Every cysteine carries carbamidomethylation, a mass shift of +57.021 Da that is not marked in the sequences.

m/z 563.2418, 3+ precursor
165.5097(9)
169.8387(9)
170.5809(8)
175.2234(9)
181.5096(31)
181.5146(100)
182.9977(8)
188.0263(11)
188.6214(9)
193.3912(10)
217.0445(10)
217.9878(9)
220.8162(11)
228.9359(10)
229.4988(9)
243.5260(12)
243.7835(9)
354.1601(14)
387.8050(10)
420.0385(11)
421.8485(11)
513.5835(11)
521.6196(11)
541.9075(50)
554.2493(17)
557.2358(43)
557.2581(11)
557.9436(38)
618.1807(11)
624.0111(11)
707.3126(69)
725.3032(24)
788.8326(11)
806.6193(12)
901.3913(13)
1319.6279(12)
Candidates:
* HTM[Oxidation]CLQGHPTSCSR [0.60]
* none of these [0.40]
Interpreted peaks: y6^2+ at 354.1601, precursor-64^3+ at 541.9075, precursor-18^3+ at 557.2358, y6 at 707.3126, y12^2+ at 725.3032, y8 at 901.3913

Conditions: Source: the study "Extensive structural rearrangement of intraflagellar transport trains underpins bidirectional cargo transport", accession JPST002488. The sample was sourced from Chlamydomonas reinhardtii. Conditions of this sample: strain: CC-4422 (dhc1b-3, mt+); genotype: dhc1b-3 temperature-sensitive dynein-2 heavy chain mutant; material: cilia; treatment: 34 °C for 10 hours, in situ DSSO cross-linking; medium: Tris-acetate-phosphate (TAP); extract: DSSO cross-linked peptides, size exclusion chromatography fraction; fraction: SEC B12. The proteins underwent trypsin digestion. Mass spectrometer used: Orbitrap Eclipse.